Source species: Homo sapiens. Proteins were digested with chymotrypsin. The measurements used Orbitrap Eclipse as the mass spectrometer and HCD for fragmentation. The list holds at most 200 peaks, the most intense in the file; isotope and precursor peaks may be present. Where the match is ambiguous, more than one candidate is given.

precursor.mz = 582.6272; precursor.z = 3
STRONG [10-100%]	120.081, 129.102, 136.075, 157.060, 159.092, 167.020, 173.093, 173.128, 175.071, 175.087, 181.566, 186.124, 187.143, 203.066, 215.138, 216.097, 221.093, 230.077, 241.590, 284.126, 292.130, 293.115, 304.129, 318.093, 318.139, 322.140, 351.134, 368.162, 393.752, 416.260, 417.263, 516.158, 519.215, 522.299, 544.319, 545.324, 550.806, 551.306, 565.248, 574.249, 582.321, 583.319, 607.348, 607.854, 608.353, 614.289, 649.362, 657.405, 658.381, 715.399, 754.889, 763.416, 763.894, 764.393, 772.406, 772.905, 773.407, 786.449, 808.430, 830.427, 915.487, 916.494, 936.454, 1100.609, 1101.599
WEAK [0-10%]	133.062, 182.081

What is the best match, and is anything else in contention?
SDDNTIGKEEIQQRL
Assignment confidence: very strong, 99%

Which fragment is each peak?
416.260: y3
544.319: y4
657.405: y5
786.449: y6
915.487: y7
522.299: y8^2
1100.609: y9
550.806: y9^2
607.348: y10^2
772.406: y13^2
203.066: b2
318.093: b3
649.362: y11-NH3^2
763.894: y13-NH3^2
516.158: b5-NH3
175.071: a2
186.124: GK internal
187.143: TI-CO internal
215.138: TI internal
216.097: NT internal
230.077: DN internal
417.263: y3 13C
545.324: y4 13C
551.306: y9^2 13C
607.854: y10^2 13C
608.353: y10^2 13C2
764.393: y13-NH3^2 13C
772.905: y13^2 13C
773.407: y13^2 13C2
916.494: y7 13C

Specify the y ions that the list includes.
y3, y4, y5, y6, y7, y8, y9, y10 and y13.

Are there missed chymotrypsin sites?
None.

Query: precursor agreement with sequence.
m/z calculated: 582.6270. Resulting error: +0.4 ppm.